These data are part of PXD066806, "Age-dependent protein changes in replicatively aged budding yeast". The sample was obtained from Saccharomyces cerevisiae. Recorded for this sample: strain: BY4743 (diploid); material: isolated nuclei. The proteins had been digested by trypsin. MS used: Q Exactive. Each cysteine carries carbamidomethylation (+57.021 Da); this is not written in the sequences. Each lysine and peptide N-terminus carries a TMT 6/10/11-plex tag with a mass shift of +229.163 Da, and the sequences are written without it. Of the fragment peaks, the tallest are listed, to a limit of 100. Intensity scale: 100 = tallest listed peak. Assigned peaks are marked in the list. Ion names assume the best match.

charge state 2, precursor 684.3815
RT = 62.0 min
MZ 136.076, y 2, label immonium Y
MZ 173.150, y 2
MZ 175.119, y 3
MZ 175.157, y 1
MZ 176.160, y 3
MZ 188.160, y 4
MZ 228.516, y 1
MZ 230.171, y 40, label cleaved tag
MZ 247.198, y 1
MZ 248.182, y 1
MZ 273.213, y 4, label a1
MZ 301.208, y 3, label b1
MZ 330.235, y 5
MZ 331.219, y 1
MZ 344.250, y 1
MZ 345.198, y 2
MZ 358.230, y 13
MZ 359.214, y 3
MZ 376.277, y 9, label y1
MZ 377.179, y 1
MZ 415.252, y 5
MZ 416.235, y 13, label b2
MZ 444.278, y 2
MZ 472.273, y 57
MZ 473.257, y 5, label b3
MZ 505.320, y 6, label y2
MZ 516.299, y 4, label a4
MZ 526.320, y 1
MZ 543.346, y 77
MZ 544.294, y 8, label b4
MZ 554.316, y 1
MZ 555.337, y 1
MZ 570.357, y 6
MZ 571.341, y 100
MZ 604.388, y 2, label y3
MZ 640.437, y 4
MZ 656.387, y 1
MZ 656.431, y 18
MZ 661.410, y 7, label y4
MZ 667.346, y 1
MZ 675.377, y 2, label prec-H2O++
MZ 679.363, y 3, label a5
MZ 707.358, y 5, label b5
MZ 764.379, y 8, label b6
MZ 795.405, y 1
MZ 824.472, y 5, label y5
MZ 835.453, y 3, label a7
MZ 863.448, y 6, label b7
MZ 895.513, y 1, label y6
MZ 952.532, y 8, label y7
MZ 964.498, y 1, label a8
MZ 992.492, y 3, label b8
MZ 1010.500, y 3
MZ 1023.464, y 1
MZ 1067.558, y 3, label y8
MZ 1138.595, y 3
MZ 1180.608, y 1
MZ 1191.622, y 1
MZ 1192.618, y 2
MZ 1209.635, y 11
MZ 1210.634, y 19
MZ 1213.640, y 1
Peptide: ADGAYGVEK 0.99
Modified residues: only the fixed ones
Chemical formula: C55[13C]8H100N12[15N]2O19
Backbone bonds with an ion: 8 of 8
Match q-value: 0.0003
Species: Saccharomyces cerevisiae
Precursor neutral mass: 1366.748 Da
Residues the ladder does not order: none